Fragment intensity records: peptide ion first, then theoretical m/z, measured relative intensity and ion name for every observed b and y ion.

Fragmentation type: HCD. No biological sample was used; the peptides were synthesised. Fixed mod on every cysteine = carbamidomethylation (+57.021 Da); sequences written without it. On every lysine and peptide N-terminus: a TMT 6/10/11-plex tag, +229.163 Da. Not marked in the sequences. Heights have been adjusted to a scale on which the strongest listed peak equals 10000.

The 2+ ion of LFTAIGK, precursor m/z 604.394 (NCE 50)
343.254|10000 [b1]
376.276|2100 [y1]
433.297|5098 [y2]
490.323|5298 [b2]
546.381|1899 [y3]
591.370|5298 [b3]
617.418|1200 [y4]
662.407|2100 [b4]
718.466|700 [y5]
775.492|200 [b5]
865.534|300 [y6]

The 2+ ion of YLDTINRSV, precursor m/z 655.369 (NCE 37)
118.086|300 [y1]
205.118|1200 [y2]
361.219|800 [y3]
393.234|4299 [b1]
475.262|600 [y4]
506.318|1700 [b2]
553.314|2500 [b7 2+]
588.346|700 [y5]
596.830|900 [b8 2+]
621.345|10000 [b3]
689.394|8599 [y6]
722.392|5601 [b4]
804.421|1400 [y7]
835.476|2200 [b5]
917.505|2100 [y8]
949.519|1200 [b6]

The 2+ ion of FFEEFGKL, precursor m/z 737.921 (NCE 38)
377.239|10000 [b1]
489.360|2100 [y2]
524.307|4600 [b2]
546.381|5498 [y3]
653.350|6201 [b3]
672.374|3799 [b7 2+]
693.450|6802 [y4]
782.392|8599 [b4]
822.492|3899 [y5]
929.461|3101 [b5]
951.535|3201 [y6]
986.482|2000 [b6]
1098.603|5898 [y7]

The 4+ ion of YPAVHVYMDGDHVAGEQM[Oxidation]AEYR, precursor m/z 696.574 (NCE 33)
175.119|1200 [y1]
338.182|2100 [y2]
393.234|1400 [b1]
399.229|10000 [b5 2+]
407.182|200 [y6 2+]
448.763|3799 [b6 2+]
467.225|400 [y3]
535.732|200 [y9 2+]
538.262|800 [y4]
538.924|4900 [b12 3+]
561.323|2400 [b3]
571.947|800 [b13 3+]
595.626|900 [b14 3+]
595.815|500 [b8 2+]
614.633|300 [b15 3+]
653.329|1300 [b9 2+]
657.647|600 [b16 3+]
660.392|8501 [b4]
681.839|600 [b10 2+]
685.297|700 [y5]
700.333|400 [b17 3+]
739.353|7900 [b11 2+]
749.345|900 [b18 3+]
797.334|200 [y14 2+]
797.451|1000 [b5]
807.882|1300 [b12 2+]
813.356|700 [y6]
862.854|300 [y15 2+]
896.519|500 [b6]
921.446|200 [b15 2+]
944.385|1200 [y16 2+]
993.920|400 [y17 2+]
999.420|1899 [y8]
1070.457|3000 [y9]
1169.526|500 [y10]

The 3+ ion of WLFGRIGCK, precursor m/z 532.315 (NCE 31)
268.657|1300 [y2 2+]
297.168|1300 [y3 2+]
353.710|900 [y4 2+]
376.276|4299 [y1]
416.250|3501 [b1]
431.760|500 [y5 2+]
445.266|5898 [b5 2+]
460.271|700 [y6 2+]
529.334|4399 [b2]
533.805|2700 [y7 2+]
536.306|3000 [y2]
590.347|7202 [y8 2+]
593.328|10000 [y3]
610.334|1200 [b8 2+]
676.402|3301 [b3]
706.412|5298 [y4]
733.423|1700 [b4]

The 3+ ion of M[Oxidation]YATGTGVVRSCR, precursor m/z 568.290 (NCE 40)
175.119|5273 [y1]
289.645|330 [y4 2+]
335.150|989 [y2]
339.179|659 [y5 2+]
377.206|1648 [b1]
388.713|330 [y6 2+]
417.224|4504 [y7 2+]
422.182|4175 [y3]
467.748|439 [y8 2+]
496.259|10000 [y9 2+]
540.269|1978 [b2]
546.783|1428 [y10 2+]
578.283|330 [y4]
582.301|3076 [y11 2+]
611.306|1208 [b3]
663.833|6265 [y12 2+]
677.351|1099 [y5]
712.354|769 [b4]
769.375|659 [b5]
833.441|549 [y7]
870.423|330 [b6]
927.444|659 [b7]
991.510|659 [y9]
1092.558|549 [y10]
1163.595|439 [y11]
1326.658|659 [y12]